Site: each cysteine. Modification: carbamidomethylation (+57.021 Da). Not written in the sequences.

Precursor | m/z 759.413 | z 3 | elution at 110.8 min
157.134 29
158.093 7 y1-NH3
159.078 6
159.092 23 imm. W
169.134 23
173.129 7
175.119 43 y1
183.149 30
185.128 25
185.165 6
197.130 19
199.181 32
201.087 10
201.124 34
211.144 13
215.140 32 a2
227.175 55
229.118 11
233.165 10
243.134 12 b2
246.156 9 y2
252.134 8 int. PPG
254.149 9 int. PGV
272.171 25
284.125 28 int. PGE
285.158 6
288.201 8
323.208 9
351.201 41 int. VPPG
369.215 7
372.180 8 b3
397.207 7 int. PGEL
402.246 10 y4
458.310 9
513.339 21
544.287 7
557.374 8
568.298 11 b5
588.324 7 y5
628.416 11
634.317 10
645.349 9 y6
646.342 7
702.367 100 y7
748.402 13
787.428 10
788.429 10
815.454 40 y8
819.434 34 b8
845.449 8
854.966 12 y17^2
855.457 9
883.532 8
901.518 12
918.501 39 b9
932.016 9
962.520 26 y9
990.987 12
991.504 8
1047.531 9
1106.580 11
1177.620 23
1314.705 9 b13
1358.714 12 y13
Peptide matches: {"ELEPVPPGVPGELFIGGWGVAR": "very likely, 90%"}
Molecular formula: C107H162N26O29 | Monoisotopic mass: 2275.2001 Da | Bonds covered: 13 of 21 | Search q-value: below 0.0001 | Protein match: Non-ribosomal peptide synthetase/polyketide synthase (MXAN_3779, Q1D5W2) | Location: 11626-11647 | Protein's organism: Myxococcus xanthus | Neutral mass: 2275.217 Da | Order not fixed by the main ion series: E1-L2, P4-V5, P6-G8, P10-L13, G19-V20

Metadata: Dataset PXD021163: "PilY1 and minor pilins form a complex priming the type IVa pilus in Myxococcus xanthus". Material from Myxococcus xanthus DK 1622 was analysed. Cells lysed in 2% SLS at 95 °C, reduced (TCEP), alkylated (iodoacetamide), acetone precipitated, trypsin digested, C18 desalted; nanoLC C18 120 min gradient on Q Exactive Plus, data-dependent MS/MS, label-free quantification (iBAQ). The sample: strain: DK1622 derivative. Digestion of the proteins employed trypsin.